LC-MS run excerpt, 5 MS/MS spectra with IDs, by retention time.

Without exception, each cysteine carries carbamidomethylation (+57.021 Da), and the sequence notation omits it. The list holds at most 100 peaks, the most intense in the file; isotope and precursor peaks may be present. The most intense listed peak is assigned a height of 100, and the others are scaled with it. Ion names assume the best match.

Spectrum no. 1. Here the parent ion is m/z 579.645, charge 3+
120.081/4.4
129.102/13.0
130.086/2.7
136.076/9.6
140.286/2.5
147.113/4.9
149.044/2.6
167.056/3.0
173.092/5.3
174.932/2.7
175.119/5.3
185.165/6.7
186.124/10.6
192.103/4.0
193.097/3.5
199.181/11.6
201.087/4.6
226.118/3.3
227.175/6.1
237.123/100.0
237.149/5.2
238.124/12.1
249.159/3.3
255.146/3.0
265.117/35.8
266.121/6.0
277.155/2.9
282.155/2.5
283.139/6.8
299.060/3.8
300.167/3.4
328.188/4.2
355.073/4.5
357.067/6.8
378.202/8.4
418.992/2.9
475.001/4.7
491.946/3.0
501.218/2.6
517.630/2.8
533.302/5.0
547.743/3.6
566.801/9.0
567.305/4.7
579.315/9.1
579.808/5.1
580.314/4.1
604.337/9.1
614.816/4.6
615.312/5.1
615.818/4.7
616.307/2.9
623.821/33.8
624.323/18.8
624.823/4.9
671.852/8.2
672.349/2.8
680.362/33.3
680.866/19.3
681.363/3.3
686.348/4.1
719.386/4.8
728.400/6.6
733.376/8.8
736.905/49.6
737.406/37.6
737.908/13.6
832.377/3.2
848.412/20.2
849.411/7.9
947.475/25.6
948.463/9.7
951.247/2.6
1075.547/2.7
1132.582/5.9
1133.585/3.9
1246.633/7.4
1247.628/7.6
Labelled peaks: y1+ 147.113, y4+ 533.302, y5+ 604.337, y6+ 733.376, y7+ 848.412, y8+ 947.475, y10+ 1132.582, y10++ 566.801, y11+ 1246.633, y11++ 623.821, y12++ 680.362, y13++ 736.905, b2+ 265.117, b3+ 378.202, y1-H2O+ 129.102, y1-NH3+ 130.086, y11-H2O++ 614.816, y11-NH3++ 615.312, y12-NH3++ 671.852, a2+ 237.123, internal AT 173.092, internal GK 186.124, internal LI-CO 199.181, internal EA 201.087, internal LI 227.175, internal YL-CO 249.159, internal YL 277.155, internal NGK 300.167, Y immonium 136.076, a2+ 13C 238.124, b2+ 13C 266.121, y10++ 13C 567.305, y11-NH3++ 13C 615.818, y11++ 13C 624.323, y11++ 13C2 624.823, y12-NH3++ 13C 672.349, y12++ 13C 680.866, y12++ 13C2 681.363, y13++ 13C 737.406, y13++ 13C2 737.908, y7+ 13C 849.411, y10+ 13C 1133.585, y11+ 13C 1247.628
Possible peptides:
1. TYLINGKVDEATREK: 99%
Calculated mass: 1735.9105 Da | Explained intensity: 80% | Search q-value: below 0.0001

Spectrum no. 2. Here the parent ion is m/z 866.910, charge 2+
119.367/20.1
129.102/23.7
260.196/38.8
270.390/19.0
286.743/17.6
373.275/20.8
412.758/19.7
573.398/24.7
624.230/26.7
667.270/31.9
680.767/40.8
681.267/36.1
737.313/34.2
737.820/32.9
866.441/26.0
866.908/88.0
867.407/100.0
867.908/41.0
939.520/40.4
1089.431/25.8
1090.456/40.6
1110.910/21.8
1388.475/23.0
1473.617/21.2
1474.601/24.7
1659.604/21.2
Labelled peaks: y2+ 260.196, y3+ 373.275, y5+ 573.398, y9+ 939.520, b11++ 624.230, b12++ 680.767, b13+ 1473.617, b13++ 737.313, y1-H2O+ 129.102, precursor++ 866.908, b12++ 13C 681.267, b13++ 13C 737.820, precursor++ 13C 867.407, precursor++ 13C2 867.908
Possible peptides:
1. FEGCYHGHGDSLLIK: 90%
Calculated mass: 1731.8039 Da | Explained intensity: 66% | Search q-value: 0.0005

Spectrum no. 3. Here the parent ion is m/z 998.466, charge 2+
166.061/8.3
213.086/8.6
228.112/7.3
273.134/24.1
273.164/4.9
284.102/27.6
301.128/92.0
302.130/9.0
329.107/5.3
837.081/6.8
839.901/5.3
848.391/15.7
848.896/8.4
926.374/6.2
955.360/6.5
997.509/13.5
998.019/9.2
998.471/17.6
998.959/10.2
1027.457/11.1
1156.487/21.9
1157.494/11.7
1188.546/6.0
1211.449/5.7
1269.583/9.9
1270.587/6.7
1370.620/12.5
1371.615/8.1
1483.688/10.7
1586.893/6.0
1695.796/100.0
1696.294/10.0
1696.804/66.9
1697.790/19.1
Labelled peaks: y8+ 1027.457, y9+ 1156.487, y10+ 1269.583, y11+ 1370.620, y12+ 1483.688, y14+ 1695.796, y14++ 848.391, b2+ 301.128, y14-NH3++ 839.901, a2+ 273.134, internal PD 213.086, b2+ 13C 302.130, y14++ 13C 848.896, y9+ 13C 1157.494, y10+ 13C 1270.587, y11+ 13C 1371.615, y14+ 13C 1696.804
Possible peptides:
1. YHPDLTIETCTYNVNR: 90%
Calculated mass: 1994.9156 Da | Explained intensity: 71% | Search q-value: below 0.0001

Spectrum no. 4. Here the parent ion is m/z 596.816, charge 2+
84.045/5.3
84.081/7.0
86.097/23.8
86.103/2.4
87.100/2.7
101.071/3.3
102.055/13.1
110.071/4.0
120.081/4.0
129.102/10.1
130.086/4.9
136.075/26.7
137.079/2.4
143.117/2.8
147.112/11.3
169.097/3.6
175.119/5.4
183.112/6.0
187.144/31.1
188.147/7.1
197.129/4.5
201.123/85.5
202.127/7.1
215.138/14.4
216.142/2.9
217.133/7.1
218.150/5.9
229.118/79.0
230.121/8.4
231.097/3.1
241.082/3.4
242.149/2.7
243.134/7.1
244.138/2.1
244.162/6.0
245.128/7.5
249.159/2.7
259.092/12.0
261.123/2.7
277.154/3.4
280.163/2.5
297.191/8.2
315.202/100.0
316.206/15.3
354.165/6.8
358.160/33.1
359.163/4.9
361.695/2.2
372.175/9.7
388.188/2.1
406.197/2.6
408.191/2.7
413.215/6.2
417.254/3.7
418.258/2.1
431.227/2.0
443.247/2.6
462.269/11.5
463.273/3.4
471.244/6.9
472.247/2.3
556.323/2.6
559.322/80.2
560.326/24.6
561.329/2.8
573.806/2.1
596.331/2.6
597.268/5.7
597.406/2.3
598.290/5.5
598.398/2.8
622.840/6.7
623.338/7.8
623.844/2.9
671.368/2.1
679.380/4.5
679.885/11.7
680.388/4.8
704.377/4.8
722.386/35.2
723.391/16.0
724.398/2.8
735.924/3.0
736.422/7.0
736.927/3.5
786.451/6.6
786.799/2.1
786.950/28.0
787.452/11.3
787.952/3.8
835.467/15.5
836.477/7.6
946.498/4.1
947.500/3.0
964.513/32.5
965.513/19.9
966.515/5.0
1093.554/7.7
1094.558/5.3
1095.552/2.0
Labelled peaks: y1+ 147.112, y2+ 218.150, y3+ 315.202, y4+ 462.269, y5+ 559.322, y5++ 280.163, y6+ 722.386, y6++ 361.695, y7+ 835.467, y8+ 964.513, y9+ 1093.554, b2+ 229.118, b3+ 358.160, b4+ 471.244, y1-H2O+ 129.102, y1-NH3+ 130.086, y3-H2O+ 297.191, y8-H2O+ 946.498, a2+ 201.123, a4+ 443.247, internal PA 169.097, internal EL-CO 215.138, internal PF-CO 217.133, internal EE-CO 231.097, internal EE-H2O 241.082, internal EL 243.134, internal PF 245.128, internal LY-CO 249.159, internal EE 259.092, internal YP 261.123, internal LY 277.154, internal EEL-H2O 354.165, internal EEL 372.175, internal ELY-H2O 388.188, internal ELY 406.197, internal YPF 408.191, internal PFPA 413.215, E-H2O immonium 84.045, K-NH3 immonium 84.081, L/I immonium 86.097, E immonium 102.055, F immonium 120.081, Y immonium 136.075, L/I immonium 13C 87.100, Y immonium 13C 137.079, a2+ 13C 202.127, internal EL-CO 13C 216.142, b2+ 13C 230.121, internal EL 13C 244.138, y3+ 13C 316.206, b3+ 13C 359.163, y4+ 13C 463.273, b4+ 13C 472.247, y5+ 13C 560.326, y5+ 13C2 561.329, y6+ 13C 723.391, y6+ 13C2 724.398, y7+ 13C 836.477, y8-H2O+ 13C 947.500, y8+ 13C 965.513, y8+ 13C2 966.515, y9+ 13C 1094.558, y9+ 13C2 1095.552
Possible peptides:
1. VEELYPFPAK: 99%
Calculated mass: 1191.6176 Da | Explained intensity: 80% | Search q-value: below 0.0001

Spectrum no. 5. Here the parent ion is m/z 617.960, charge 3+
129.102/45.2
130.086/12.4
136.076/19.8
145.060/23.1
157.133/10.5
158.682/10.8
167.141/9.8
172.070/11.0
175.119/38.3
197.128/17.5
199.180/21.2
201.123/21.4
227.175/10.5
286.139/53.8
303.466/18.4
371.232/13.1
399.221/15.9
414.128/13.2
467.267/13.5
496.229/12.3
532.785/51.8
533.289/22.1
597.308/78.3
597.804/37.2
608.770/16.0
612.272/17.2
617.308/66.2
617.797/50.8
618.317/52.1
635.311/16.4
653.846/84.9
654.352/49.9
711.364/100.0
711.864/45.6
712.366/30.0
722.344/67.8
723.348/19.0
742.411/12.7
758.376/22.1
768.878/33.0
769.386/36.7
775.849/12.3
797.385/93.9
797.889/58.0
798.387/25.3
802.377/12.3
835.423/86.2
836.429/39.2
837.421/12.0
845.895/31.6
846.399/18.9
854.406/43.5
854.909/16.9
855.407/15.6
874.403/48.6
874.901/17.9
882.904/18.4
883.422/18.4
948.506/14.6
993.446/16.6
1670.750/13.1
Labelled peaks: y1+ 175.119, y7++ 467.267, y8++ 532.785, y9++ 597.308, y10++ 653.846, y11++ 711.364, y12++ 768.878, y13++ 797.385, y14++ 854.406, y15++ 882.904, b2+ 145.060, y14-NH3++ 845.895, y15-NH3++ 874.403, b5-NH3+ 414.128, precursor-NH3+++ 612.272, internal GN 172.070, y8++ 13C 533.289, y9++ 13C 597.804, y10++ 13C 654.352, y11++ 13C 711.864, y11++ 13C2 712.366, y12++ 13C 769.386, y13++ 13C 797.889, y13++ 13C2 798.387, y14-NH3++ 13C 846.399, y14++ 13C 854.909, y14++ 13C2 855.407, y15-NH3++ 13C 874.901
Possible peptides:
1. SGNGDDLEMFVQEVRR: 99%
Calculated mass: 1850.8581 Da | Explained intensity: 56% | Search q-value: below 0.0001

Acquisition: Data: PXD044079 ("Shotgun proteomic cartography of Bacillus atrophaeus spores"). The sample material stems from Bacillus atrophaeus ATCC 9372. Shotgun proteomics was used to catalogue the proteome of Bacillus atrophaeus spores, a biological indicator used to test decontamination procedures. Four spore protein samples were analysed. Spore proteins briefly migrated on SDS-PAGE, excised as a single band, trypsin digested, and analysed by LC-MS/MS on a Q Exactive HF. Sample details: strain: ATCC 9372; material: spores; extract: SDS-PAGE single band, trypsin digest. Enzyme used for proteolysis: trypsin. Instrument used: Q Exactive HF.